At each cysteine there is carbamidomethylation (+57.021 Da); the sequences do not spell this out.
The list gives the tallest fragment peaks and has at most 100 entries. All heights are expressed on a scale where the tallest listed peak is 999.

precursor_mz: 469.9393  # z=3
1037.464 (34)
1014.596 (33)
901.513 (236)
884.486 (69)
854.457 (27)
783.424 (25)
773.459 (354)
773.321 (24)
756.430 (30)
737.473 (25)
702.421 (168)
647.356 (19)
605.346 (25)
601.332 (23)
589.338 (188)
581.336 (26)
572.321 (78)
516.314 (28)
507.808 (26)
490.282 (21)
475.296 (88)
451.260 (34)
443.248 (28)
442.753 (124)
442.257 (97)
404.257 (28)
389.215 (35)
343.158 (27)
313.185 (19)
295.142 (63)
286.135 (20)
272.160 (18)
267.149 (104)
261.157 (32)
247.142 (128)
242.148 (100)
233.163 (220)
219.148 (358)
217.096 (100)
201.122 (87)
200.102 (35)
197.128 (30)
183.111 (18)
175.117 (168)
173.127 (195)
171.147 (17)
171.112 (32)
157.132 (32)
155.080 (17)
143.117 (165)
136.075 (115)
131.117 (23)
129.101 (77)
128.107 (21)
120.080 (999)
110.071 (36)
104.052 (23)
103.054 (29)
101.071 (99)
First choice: VFFLQALNATKR, 0.90
Theoretical neutral mass: 1406.8034 Da; Mass error: -5.2 ppm; Intensity explained: 73%; Cleavages seen: 9 of 11; From protein: Beta sliding clamp (dnaN, A0AAX1K1D9); Residues: 9-20; Organism: Streptococcus mutans; Order taken from the database: V1-F2, T10-K11
Peak identities:
immonium Q	101.071
immonium F	120.080
y1	175.117
int QA	200.102
a2	219.148
int FL-CO	233.163
int LQ	242.148
b2	247.142
int FL	261.157
int FF-CO	267.149
int FF	295.142
int LQA	313.185
int FLQ	389.215
y3	404.257
y8-H2O++	442.257
y8-NH3++	442.753
y8++	451.260
y4	475.296
y9++	507.808
y10++	581.336
y5	589.338
y6	702.421
y7-NH3	756.430
y7	773.459
y8-NH3	884.486
y8	901.513
y9	1014.596

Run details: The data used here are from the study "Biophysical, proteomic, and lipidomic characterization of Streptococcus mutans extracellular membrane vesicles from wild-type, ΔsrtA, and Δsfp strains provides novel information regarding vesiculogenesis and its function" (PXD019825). The sample was sourced from Streptococcus mutans serotype C. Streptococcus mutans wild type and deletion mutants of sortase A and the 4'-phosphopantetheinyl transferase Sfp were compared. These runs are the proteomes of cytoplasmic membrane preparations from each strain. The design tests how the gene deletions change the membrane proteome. Recorded for this sample: material: cytoplasmic membrane; medium: Terleckyj defined medium; genotype: srtA deletion. Proteolysis: trypsin. What were the spectra measured on? Q Exactive HF.